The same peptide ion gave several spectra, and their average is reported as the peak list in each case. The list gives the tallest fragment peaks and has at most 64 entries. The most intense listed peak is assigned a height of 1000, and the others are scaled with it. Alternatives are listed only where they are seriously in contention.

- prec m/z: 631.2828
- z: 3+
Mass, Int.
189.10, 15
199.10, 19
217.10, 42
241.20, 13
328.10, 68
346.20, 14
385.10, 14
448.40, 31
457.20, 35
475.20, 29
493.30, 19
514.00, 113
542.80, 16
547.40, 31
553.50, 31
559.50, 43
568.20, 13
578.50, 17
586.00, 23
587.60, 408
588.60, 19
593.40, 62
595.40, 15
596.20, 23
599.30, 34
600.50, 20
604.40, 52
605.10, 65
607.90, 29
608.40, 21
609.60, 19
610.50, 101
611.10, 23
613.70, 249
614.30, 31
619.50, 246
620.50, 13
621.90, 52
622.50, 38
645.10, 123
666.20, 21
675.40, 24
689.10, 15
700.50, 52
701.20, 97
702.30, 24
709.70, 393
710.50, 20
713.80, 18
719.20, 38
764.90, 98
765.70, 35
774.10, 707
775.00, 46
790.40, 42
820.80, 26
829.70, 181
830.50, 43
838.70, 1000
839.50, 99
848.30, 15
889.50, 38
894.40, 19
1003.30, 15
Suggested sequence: DTEETPESAEAKC[Carbamidomethyl]TAPR (0.90)
Molecular formula: C75H122N22O33S | Cleavages seen: 5 of 16
Annotation: y(5) = 604.40, y(11)²⁺ = 610.50, y(13)²⁺ = 709.70, y(14)²⁺ = 774.10, y(15)²⁺ = 838.70, b(2) = 217.10, b(4) = 475.20, b(12)²⁺ = 645.10, y(14)-H2O²⁺ = 764.90, b(3)-H2O = 328.10, b(4)-H2O = 457.20, y(15)-H2O²⁺ or y(15)-NH3²⁺ = 829.70

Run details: The material is from Rattus norvegicus. Fragment ions were generated by CID. MS2 resolution: low (0.5 m/z tolerance).